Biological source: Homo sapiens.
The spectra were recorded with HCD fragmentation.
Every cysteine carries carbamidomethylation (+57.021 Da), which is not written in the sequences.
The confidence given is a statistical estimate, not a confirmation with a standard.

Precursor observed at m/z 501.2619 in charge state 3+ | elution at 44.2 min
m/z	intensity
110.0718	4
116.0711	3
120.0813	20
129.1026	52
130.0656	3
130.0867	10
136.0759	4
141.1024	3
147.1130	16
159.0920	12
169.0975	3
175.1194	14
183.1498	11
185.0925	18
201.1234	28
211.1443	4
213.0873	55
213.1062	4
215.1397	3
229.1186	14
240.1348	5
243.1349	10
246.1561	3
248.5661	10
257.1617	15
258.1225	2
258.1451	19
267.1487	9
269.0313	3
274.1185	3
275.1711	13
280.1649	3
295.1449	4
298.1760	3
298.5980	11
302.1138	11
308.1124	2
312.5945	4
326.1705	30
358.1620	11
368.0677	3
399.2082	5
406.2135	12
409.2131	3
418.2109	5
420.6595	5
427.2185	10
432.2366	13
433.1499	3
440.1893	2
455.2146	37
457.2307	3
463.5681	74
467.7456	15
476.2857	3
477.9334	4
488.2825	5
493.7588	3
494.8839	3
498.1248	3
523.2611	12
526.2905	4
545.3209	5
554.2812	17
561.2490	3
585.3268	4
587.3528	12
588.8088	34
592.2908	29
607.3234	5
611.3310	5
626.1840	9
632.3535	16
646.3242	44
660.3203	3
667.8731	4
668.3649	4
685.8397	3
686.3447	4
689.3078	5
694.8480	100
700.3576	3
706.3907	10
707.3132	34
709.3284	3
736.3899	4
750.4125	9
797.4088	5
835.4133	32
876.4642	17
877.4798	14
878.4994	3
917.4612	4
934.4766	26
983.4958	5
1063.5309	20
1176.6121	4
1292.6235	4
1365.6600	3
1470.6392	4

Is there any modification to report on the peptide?
No, none to report.

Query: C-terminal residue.
Lysine, written K.

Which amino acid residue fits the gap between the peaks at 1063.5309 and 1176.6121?
Peak-to-peak difference 113.0812; matches leucine or isoleucine (L/I), residue mass 113.0841.

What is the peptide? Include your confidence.
LPDLEVKDWMQK [0.99]

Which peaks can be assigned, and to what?
694.85 y11^2+, 463.57 y11^3+, 213.09 int(PD), 129.10 y1-H2O, 646.32 y10^2+, 455.21 int(PDLE), 707.31 y5, 588.81 y9^2+, 835.41 y6, 326.17 b3, 592.29 y4, 201.12 int(DL-CO), 934.48 y7, 1063.53 y8, 258.15 y2-NH3, 185.09 int(PD-CO), 554.28 int(PDLEV), 147.11 y1, 467.75 y7^2+, 257.16 y2-H2O, 229.12 int(DL), 275.17 y2, 523.26 y8-H2O^2+, 406.21 y3, 159.09 W immonium, 358.16 int(DLE), 302.11 int(DW), 183.15 a2, 130.09 y1-NH3, 243.13 int(LE), 418.21 y6^2+, 689.31 y5-H2O, 686.34 y11-H2O^2+ 13C, 1176.61 y9, 917.46 y7-NH3, 211.14 b2, 561.25 int(KDWM), 215.14 int(LE-CO), 685.84 y11-H2O^2+, 457.23 int(DLEV), 274.12 int(DW-CO), 298.18 a3